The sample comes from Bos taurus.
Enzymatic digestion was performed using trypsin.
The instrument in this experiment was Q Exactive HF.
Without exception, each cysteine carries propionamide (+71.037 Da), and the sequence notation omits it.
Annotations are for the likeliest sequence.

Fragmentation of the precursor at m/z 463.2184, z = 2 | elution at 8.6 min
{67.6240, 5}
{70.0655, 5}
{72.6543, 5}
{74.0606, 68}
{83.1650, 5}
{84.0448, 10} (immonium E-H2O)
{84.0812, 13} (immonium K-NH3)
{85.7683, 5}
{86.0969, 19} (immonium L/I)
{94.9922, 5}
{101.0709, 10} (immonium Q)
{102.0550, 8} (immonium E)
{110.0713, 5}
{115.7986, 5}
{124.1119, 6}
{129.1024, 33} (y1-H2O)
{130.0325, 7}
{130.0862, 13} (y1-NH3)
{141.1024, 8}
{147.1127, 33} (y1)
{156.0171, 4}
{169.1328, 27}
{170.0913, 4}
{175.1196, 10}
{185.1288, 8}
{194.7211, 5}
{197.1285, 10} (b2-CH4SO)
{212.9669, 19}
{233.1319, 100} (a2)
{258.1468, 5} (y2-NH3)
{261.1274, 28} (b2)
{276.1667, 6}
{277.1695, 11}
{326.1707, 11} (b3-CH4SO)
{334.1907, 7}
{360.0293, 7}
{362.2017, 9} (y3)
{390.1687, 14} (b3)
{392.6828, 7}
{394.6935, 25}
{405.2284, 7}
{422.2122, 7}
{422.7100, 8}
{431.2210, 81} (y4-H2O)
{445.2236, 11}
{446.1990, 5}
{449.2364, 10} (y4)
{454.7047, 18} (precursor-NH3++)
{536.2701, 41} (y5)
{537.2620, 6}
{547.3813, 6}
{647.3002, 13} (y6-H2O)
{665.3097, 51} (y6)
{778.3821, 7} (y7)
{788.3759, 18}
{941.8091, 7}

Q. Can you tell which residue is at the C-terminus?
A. K, lysine.

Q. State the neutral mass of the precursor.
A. Multiplying (m/z − 1.00728) by 2 gives a neutral mass of 924.422 Da.

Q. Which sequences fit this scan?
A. M(ox)LESSSQK
Est. probability: 0.99
Also possible: none